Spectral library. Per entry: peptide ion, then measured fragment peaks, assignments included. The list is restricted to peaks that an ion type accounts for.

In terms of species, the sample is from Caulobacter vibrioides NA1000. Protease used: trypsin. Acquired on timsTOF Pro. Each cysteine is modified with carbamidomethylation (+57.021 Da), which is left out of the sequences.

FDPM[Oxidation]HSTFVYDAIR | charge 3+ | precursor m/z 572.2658
271.178 9 y2-NH3
279.097 10 internal YD
359.244 63 y3
407.666 13 b7-H2O++
457.237 8 y4-NH3
474.269 12 y4
530.733 9 b9-H2O++
637.331 88 y5
718.339 12 y12-NH3++
775.354 7 y13-H2O++
784.367 9 y13++
883.470 11 y7
1452.692 100 y12
Match confidence: almost certain, 99%

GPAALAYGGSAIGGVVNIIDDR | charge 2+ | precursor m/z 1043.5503
297.160 21 b4
382.243 43 a5
387.156 15 y3-H2O
405.177 61 y3
410.240 27 b5
481.275 100 b6
518.256 93 y4
644.342 65 b7
701.365 46 b8
745.384 52 y6
758.388 37 b9
844.456 21 y7
845.420 35 b10
1011.534 21 b12-H2O
1034.548 74 precursor-H2O++
1057.558 80 y10
1170.665 16 y11
1605.805 12 y16
Match confidence: almost certain, 99%

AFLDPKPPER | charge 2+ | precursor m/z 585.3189
376.185 3 internal FLD
447.226 5 b4
476.264 4 y8++
481.245 2 y4-NH3
498.266 25 y4
626.359 6 y5
723.413 83 y6
838.438 14 y7
951.531 6 y8
1169.630 100 precursor
Match confidence: almost certain, 99%

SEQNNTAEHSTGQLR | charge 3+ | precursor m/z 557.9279
441.175 14 b4-H2O
473.278 18 y4
552.257 10 precursor-NH3+++
574.329 27 y5
607.299 30 y11++
655.309 19 y12-H2O++
661.362 62 y6
719.341 35 y13-H2O++
798.424 85 y7
927.465 11 y8
998.500 44 y9
1081.535 12 y10-H2O
1099.551 54 y10
1195.579 18 y11-H2O
1310.613 20 y12-NH3
1327.632 92 y12
1437.681 40 y13-H2O
1455.697 100 y13
1566.726 13 y14-H2O
1671.773 10 precursor
Match confidence: almost certain, 99%